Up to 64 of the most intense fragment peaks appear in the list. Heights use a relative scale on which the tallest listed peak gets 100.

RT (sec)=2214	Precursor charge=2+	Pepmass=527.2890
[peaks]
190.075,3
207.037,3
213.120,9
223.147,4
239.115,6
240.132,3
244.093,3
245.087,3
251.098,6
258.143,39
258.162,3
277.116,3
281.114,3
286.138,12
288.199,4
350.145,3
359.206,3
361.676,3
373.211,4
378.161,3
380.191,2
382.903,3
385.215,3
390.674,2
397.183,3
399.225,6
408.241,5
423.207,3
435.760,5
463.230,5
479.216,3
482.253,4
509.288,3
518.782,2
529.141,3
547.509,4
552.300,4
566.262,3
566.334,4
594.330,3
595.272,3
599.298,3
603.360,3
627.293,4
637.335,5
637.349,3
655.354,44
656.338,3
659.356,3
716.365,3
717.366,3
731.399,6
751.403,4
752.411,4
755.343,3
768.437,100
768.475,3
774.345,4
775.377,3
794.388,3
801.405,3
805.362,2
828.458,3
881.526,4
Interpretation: (+57.02)-DILETHLR
Estimated confidence: more likely than not, 75%
Other candidates: D(+57.02)ILETHLR (less likely, 10%); another sequence or form (less likely, 15%)
These differ only in where the modification sits.
Neutral mass: 1052.563 Da
Fragment ions (first sequence):
- 288.199: y2
- 655.354: y5
- 768.437: y6
- 881.526: y7
- 286.138: b2
- 399.225: b3
- 408.241: y3-NH3
- 509.288: y4-NH3
- 637.335: y5-H2O
- 751.403: y6-NH3
- 258.143: a2
- 518.782: prec-NH3^2
- 239.115: int(TH)

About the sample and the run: The specimen is from Homo sapiens. The digesting enzyme was trypsin.